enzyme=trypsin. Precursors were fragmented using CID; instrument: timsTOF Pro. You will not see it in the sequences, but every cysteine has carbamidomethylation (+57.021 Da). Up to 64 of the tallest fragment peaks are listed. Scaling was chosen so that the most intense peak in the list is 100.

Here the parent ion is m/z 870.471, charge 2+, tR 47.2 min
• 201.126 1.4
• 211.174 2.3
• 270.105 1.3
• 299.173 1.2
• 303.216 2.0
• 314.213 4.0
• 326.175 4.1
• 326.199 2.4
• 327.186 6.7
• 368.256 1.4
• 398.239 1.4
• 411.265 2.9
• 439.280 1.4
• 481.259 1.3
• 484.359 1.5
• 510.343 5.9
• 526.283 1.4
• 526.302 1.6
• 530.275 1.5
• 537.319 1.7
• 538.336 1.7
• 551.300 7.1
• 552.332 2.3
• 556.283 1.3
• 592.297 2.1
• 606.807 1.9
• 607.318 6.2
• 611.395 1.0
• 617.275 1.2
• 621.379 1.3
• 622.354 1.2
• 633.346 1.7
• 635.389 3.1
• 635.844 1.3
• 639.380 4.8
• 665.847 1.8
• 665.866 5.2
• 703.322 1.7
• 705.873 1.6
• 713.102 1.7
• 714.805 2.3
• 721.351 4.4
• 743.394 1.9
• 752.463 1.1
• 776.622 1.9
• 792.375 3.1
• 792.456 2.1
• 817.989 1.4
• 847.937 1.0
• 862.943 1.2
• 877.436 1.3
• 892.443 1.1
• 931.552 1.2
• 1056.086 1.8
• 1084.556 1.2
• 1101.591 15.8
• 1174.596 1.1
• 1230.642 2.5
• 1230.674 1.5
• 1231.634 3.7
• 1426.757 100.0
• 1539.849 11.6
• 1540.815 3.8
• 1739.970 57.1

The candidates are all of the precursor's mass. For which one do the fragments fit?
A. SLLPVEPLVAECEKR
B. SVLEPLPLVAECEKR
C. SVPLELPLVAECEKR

The answer is A, SLLPVEPLVAECEKR.

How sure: very high, 99%
Labelled peaks: 201.126 [b2+]; 303.216 [y2+]; 314.213 [b3+]; 326.175 [internal PVE]; 411.265 [b4+]; 510.343 [b5+]; 551.300 [y9++]; 592.297 [y4+]; 606.807 [y10-H2O++]; 607.318 [y10-NH3++]; 621.379 [b6-H2O+]; 635.389 [internal PVEPLV]; 639.380 [b6+]; 703.322 [y5-H2O+]; 721.351 [y5+]; 792.375 [y6+]; 1084.556 [y9-NH3+]; 1101.591 [y9+]; 1230.642 [y10+]; 1426.757 [y12+]; 1539.849 [y13+]; 1739.970 [precursor+]